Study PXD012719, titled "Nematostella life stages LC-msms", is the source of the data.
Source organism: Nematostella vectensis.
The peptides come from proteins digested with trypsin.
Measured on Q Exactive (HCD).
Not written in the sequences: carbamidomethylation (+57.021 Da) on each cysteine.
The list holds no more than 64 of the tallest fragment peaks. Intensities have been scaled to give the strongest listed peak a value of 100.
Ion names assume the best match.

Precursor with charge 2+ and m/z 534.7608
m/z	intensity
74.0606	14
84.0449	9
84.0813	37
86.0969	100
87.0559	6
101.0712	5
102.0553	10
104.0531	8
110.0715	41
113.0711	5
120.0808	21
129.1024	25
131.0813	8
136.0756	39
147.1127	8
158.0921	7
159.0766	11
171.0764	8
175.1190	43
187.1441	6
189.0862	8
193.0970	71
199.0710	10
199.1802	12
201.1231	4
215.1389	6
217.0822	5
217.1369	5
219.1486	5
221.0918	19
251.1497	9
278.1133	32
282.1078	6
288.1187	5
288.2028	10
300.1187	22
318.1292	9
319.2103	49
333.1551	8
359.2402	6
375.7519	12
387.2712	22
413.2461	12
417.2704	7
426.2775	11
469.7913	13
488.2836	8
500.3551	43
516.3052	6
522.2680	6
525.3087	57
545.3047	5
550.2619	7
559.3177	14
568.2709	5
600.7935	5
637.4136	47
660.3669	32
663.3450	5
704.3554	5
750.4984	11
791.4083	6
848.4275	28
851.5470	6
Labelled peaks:
y1 +R	175.1190
y3 +LA	359.2402
y4 +E	488.2836
y5 +A	559.3177
y6 +T	660.3669
y7 +M	791.4083
y8 +G	848.4275
b2 +GY	221.0918
b3 +G	278.1133
y1-NH3	158.0921
a2	193.0970
imm(T)	74.0606
imm(E-H2O)	84.0449
imm(L/I)	86.0969
imm(E)	102.0553
imm(M)	104.0531
imm(Y)	136.0756
Interpretation: GYGMTAELAR
Estimated confidence: almost certain, 99%
Close rivals: n/a
Mods: none
Chemical formula: C45H73N13O15S
Calculated monoisotopic mass: 1067.5070 Da
Precursor mass error: +0.1 ppm
Share of listed intensity explained: 41%
Bond coverage: 7 of 9
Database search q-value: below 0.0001
Protein match: Transgelin (NEMVEDRAFT_v1g161196, A7RPC0)
Protein positions: 7-16
Species: Nematostella vectensis
Order not shown by the fragments: G1-Y2, L8-A9